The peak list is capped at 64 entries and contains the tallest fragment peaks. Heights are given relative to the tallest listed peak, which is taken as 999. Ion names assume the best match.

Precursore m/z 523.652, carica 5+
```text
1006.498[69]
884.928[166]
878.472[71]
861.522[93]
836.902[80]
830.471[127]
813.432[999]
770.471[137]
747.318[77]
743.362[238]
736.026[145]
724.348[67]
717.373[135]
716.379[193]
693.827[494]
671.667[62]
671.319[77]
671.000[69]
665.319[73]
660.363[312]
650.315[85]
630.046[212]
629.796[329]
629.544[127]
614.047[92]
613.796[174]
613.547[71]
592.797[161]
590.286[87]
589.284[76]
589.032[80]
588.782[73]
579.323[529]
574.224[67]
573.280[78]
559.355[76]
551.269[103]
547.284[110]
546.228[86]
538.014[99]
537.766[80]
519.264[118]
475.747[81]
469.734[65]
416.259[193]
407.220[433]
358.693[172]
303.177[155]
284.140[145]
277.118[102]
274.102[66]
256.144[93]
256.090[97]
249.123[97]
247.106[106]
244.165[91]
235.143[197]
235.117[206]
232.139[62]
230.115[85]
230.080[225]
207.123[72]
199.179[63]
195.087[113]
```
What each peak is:
m/z 232.139: y2+
m/z 303.177: y3+
m/z 416.259: y4+
m/z 579.323: y5+
m/z 716.379: y6+
m/z 358.693: y6++
m/z 813.432: y7+
m/z 407.220: y7++
m/z 475.747: y8++
m/z 519.264: y9++
m/z 592.797: y10++
m/z 650.315: y11++
m/z 693.827: y12++
m/z 743.362: y13++
m/z 884.928: y15++
m/z 590.286: y15+++
m/z 671.000: y18+++
m/z 235.143: a2+
m/z 195.087: int GH
m/z 207.123: int HP-CO
m/z 235.117: int HP
m/z 256.144: int PW-CO
m/z 284.140: int PW
Proposed peptide: VYM(ox)GHGGKPWVSDFSHPHYLAGR - very strong, 99%
Modified residues: oxidation on M3
Calculated monoisotopic mass: 2613.2335 Da
Share of listed intensity explained: 53%
Bond coverage: 14 of 22
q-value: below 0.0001
Source protein: Cytosolic non-specific dipeptidase (CNDP2, Q96KP4)
Position in protein: 376-398
Neutral mass: 2613.224 Da
Order not fixed by the main ion series: V1-H5, G6-K8, P9-W10, G22-R23

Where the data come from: The sample was prepared from Homo sapiens. Brain homogenised, sarkosyl-insoluble fraction isolated, FASP digestion with trypsin, C18 desalting; nanoLC (120 min gradient, C18) on Q Exactive, label-free DDA with HCD. Protease for the digest: trypsin. Acquisition: HCD on Q Exactive HF.